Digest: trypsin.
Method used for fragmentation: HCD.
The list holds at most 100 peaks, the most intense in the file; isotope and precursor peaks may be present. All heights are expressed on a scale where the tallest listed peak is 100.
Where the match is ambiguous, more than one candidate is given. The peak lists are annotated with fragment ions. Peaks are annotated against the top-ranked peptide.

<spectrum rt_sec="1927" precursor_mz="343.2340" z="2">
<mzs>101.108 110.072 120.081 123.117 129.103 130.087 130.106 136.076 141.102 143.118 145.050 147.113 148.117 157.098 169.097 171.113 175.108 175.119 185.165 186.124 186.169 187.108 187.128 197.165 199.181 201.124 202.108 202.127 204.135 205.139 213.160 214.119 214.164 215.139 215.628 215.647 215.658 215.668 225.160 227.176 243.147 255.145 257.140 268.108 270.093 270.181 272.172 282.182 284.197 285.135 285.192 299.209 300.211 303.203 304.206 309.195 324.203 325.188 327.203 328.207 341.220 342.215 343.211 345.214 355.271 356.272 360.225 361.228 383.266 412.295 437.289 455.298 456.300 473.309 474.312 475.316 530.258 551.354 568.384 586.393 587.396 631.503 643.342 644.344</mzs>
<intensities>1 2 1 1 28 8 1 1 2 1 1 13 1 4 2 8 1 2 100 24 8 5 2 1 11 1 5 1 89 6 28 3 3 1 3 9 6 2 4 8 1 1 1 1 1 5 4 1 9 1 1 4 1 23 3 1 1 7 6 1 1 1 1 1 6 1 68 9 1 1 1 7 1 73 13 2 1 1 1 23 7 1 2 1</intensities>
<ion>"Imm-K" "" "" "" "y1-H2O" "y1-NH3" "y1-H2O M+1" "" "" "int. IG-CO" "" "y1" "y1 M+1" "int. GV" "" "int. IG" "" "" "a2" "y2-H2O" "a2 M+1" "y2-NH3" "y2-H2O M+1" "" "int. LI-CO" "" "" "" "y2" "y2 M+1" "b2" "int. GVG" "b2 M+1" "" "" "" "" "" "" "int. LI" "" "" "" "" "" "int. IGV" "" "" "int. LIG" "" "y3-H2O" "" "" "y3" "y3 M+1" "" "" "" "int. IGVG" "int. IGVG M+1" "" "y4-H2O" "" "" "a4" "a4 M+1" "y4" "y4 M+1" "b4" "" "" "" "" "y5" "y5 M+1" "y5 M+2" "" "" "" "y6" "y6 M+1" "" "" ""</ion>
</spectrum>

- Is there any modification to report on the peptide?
  No, nothing to report.

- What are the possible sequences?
  1. VLIGVGK | 0.99

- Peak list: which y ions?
  y1, y2, y3, y4, y5 and y6.